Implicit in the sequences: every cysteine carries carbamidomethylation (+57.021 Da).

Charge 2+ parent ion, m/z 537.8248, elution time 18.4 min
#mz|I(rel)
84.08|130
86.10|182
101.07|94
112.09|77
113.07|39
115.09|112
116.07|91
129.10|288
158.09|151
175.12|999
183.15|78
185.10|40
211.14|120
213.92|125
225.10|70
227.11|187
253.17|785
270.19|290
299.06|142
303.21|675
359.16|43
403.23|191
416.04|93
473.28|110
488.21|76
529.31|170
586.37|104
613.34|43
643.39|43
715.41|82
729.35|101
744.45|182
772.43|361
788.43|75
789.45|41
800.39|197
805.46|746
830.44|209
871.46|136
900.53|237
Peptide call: LRPLYEKR (near certain, 99%)
Mods: none | Monoisotopic mass: 1073.6346 Da | Precursor error: +0.4 ppm | Backbone bonds with an ion: 4 of 7 | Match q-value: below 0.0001 | Protein: 40S ribosomal protein S6 (DPMN_110450, A0A9D4KD07) | Residues: 24-31 | Measured neutral mass: 1073.635 Da
Peaks accounted for: imm K-NH3 (84.08) | imm L/I (86.10) | imm R-NH3 (112.09) | y1-NH3 (158.09) | y1 (175.12) | internal-PL-CO (183.15) | internal-PL (211.14) | b2-NH3 (253.17) | b2 (270.19) | y2 (303.21) | y6++ (403.23) | parent-NH3++ (529.31) | b5 (643.39) | b6 (772.43) | y6-NH3 (788.43) | y6 (805.46) | b7 (900.53)

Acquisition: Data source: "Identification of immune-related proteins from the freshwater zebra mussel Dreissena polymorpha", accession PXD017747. The sample is from Dreissena polymorpha. Peptides were generated by digestion with trypsin. Spectra were acquired on Q Exactive HF.